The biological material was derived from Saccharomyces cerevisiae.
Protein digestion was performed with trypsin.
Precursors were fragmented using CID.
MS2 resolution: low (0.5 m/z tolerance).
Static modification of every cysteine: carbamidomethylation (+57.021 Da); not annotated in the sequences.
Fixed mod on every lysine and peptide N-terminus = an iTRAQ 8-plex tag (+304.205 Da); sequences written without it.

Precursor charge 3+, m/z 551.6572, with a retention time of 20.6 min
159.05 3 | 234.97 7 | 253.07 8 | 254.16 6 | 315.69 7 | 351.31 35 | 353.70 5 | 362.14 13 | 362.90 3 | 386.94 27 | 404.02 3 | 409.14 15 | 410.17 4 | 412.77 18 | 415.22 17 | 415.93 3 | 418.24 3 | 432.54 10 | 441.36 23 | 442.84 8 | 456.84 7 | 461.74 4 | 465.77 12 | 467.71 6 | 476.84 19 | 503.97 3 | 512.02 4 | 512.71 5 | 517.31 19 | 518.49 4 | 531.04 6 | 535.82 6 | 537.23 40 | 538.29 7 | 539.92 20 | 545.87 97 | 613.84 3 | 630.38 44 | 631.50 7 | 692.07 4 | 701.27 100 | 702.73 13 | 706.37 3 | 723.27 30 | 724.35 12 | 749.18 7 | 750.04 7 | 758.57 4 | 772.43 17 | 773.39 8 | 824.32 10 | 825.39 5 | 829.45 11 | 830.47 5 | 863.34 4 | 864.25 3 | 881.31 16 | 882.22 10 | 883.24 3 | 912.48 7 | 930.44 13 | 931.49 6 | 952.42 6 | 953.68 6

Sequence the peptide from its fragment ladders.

Precursor m/z 551.6572 at 3+ works out to 1651.950 Da neutral mass.

Beginning at water plus a proton (19.018), read the y ions from the C-terminus:
y2 253.07: +234.05 = a gap (could be A + Y, or F + S, or H + P, or M(+15.99) + S, in either order)
y3 409.14: +156.07 = R
y4 537.23: +128.09 = Q
y5 723.27: +186.04 = W
y6 824.32: +101.05 = T
y7 881.31: +56.99 = G
y8 952.42: +71.11 = A
What is left from the last y ion to MH+: 700.54 = unidentified residues

Reading from the N-terminal end, the b series starts at a proton (1.007):
b1 418.24: +417.23 = L/I with the terminal +304.21
b2 517.31: +99.07 = V
b3 630.38: +113.07 = L/I
b5 772.43: +142.05 = a mass that would fit A + A
b6 829.45: +57.02 = G
b7 930.44: +100.99 = T

Joining the ladders at b 630.38 and y 952.42: 71.16 = A

These singly charged ions give only part of the sequence: LVLAAGTWQR[234.05 Da]. L is written for L/I.

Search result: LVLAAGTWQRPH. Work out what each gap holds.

234.05: PH, 234.112 by calculation
Total: 1651.947 Da calculated, 1651.950 Da from the precursor.

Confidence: confident
Ion assignments: b10(2+) or b4 701.27; parent-H2O(3+) 545.87; b3 630.38; y4 537.23; b4(2+) 351.31; y5 723.27; y7(2+) 441.36; b2 517.31; y8(2+) 476.84; y6(2+) or y11(3+) 412.77; b6(2+) 415.22; b5 772.43; y7 881.31; y3 409.14; b7 930.44; y5(2+) 362.14; b7(2+) 465.77; y5 M+1 724.35; b6 829.45; y6 824.32; y7 M+1 882.22; b5 M+1 773.39; y2 253.07; y4 M+1 538.29; b3 M+1 631.50; b7-H2O 912.48; b7 M+1 931.49; y8 952.42; b6 M+1 830.47; y6 M+1 825.39; y3 M+1 410.17; b2 M+1 518.49; y7-H2O 863.34; b1 418.24; imm. W 159.05